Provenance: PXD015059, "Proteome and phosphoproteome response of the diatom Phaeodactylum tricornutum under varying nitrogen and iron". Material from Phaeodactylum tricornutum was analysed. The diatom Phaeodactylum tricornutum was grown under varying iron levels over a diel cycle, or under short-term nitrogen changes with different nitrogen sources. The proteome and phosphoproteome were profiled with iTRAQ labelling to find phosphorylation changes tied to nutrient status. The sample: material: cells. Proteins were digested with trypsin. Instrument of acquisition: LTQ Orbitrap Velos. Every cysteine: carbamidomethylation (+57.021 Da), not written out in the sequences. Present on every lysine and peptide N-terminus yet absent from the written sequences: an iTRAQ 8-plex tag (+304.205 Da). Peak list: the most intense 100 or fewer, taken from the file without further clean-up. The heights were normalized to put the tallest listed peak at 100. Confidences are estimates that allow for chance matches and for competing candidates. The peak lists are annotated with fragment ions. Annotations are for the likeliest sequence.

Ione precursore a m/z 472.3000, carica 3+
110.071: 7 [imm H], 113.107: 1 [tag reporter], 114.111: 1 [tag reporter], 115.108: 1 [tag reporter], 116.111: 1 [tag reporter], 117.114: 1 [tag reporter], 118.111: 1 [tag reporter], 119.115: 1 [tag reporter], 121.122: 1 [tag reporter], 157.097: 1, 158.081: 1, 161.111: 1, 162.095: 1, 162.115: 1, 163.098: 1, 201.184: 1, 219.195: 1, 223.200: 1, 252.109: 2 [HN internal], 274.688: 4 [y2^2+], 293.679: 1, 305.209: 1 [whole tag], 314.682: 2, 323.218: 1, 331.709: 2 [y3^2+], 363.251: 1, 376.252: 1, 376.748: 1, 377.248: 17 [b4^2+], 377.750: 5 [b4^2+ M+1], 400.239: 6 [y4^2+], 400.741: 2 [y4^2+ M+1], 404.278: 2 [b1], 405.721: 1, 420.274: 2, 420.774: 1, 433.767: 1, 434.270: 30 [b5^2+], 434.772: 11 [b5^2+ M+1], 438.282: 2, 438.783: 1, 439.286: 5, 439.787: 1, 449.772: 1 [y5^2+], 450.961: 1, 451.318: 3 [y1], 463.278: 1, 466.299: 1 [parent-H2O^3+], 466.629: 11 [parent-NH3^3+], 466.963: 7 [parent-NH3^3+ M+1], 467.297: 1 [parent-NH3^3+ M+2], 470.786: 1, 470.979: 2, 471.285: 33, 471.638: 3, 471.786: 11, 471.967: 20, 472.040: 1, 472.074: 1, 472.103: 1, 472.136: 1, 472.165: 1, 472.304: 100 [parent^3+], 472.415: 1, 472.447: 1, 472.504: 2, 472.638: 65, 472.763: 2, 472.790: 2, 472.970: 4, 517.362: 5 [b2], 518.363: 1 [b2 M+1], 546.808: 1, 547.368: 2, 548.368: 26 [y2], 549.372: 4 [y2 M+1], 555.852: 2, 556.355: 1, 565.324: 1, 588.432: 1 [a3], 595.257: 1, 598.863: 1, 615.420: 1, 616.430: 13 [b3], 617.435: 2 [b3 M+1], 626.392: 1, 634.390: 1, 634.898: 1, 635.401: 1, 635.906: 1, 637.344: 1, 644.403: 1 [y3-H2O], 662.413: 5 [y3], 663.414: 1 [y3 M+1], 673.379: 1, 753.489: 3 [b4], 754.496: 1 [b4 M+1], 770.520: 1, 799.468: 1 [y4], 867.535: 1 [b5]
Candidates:
1. VLVHNPK [90%]
Molecular formula: C51[13C]14H111N17[15N]2O15
Monoisotopic mass: 1413.8917 Da
Intensity explained: 59%
Bonds covered: 6 of 6
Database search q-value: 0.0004
Protein's organism: Phaeodactylum tricornutum
Neutral mass: 1413.878 Da
Residues the ladder does not order: none